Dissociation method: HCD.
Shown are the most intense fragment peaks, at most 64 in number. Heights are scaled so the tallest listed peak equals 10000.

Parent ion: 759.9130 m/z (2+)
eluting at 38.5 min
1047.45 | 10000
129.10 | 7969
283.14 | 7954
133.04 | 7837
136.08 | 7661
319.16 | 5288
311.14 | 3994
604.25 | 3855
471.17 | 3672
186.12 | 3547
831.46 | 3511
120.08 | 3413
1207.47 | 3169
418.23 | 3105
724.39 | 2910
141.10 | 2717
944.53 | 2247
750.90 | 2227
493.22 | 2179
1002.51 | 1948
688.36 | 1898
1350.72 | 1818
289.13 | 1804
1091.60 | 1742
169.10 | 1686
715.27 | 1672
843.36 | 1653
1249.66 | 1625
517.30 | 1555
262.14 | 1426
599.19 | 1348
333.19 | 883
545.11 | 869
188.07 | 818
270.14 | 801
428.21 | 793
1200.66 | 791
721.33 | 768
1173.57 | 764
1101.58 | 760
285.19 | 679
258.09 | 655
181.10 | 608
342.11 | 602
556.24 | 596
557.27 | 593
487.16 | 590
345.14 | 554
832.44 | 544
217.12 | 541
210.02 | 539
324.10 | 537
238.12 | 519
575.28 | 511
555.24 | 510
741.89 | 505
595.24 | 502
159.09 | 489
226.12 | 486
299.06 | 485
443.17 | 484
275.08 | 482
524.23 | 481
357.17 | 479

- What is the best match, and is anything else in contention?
  APTGTFIASGVVVGKD
Estimated confidence: high

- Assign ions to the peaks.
  imm. F = 120.08; a2 = 141.10; b2 = 169.10; y2 = 262.14; b3 = 270.14; internal VGK = 285.19; y3 = 319.16; internal PTGT = 357.17; y4 = 418.23; b5 = 428.21; y5 = 517.30; b6-H2O = 557.27; b6 = 575.28; b7 = 688.36; y15++ = 724.39; precursor-H2O++ = 750.90; y9 = 831.46; y10 = 944.53; b11 = 1002.51; y11 = 1091.60; b12 = 1101.58; b13 = 1200.66; y13 = 1249.66; y14 = 1350.72

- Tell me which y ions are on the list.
  y2, y3, y4, y5, y9, y10, y11, y13, y14 and y15.

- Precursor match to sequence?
  The error is +1.6 ppm relative to the theoretical m/z of 759.9118.